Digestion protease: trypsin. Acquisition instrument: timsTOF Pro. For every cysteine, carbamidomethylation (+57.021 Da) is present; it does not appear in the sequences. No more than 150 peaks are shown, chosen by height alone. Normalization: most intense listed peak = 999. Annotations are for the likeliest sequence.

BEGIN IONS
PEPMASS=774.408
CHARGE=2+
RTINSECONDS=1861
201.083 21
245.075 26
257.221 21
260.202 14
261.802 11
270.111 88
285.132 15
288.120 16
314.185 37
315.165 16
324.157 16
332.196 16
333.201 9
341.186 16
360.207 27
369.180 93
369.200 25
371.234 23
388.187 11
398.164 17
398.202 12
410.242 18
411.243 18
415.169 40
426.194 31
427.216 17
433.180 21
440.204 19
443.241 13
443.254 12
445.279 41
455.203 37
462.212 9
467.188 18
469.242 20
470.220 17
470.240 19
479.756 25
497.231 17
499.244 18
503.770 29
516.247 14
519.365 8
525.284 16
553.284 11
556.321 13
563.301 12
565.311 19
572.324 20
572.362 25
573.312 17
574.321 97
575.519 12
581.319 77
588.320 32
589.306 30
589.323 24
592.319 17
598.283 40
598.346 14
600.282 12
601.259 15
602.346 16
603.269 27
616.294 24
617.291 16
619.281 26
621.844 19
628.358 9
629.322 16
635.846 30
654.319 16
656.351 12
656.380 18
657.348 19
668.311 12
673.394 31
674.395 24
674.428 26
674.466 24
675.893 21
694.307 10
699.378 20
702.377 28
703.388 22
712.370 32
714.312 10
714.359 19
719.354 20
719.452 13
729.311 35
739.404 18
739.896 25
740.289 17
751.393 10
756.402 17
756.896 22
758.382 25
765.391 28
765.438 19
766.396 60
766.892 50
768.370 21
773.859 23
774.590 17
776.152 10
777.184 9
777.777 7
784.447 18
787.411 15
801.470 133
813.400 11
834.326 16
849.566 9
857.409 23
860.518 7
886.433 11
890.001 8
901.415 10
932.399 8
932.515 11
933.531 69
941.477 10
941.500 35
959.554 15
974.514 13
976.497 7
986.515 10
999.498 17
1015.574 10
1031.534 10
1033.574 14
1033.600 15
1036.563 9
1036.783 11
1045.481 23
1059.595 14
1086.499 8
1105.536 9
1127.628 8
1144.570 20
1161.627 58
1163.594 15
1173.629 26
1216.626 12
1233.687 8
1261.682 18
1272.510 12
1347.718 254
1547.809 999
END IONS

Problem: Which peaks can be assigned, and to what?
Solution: 270.111 is b(3)-H2O+ | 288.120 is b(3)+ | 314.185 is y(3)-H2O+ | 315.165 is y(3)-NH3+ | 332.196 is y(3)+ | 369.180 is b(4)-H2O+ | 445.279 is y(4)+ | 497.231 is b(5)-H2O+ | 556.321 is y(5)-H2O+ | 572.324 is y(10)-H2O++ | 574.321 is y(5)+ | 581.319 is y(10)++ | 598.283 is b(6)-H2O+ | 616.294 is b(6)+ | 617.291 is b(6)+ iso1 | 621.844 is y(11)-H2O++ | 656.351 is y(6)-NH3+ | 673.394 is y(6)+ | 674.395 is y(6)+ iso1 | 729.311 is b(7)-H2O+ | 765.391 is precursor-H2O++ | 784.447 is y(7)-NH3+ | 801.470 is y(7)+ | 857.409 is b(8)-H2O+ | 932.515 is y(8)+ | 974.514 is b(9)+ | 1015.574 is y(9)-H2O+ | 1033.574 is y(9)+ | 1086.499 is b(10)-NH3+ | 1161.627 is y(10)+ | 1216.626 is b(11)+ | 1347.718 is y(12)+ | 1547.809 is precursor+

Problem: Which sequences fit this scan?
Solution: {"AESVQTMKVELQGK": 0.99}

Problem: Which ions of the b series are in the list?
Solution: b3, b6, b9 and b11.

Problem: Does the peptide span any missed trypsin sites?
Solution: Count: 1. Location: after K8.

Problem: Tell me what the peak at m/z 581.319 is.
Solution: m/z 581.319 is due to y(10)++, that is, the last 10 residues (QTMKVELQGK), charge 2+.

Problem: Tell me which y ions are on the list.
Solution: y3, y4, y5, y6, y7, y8, y9, y10 and y12.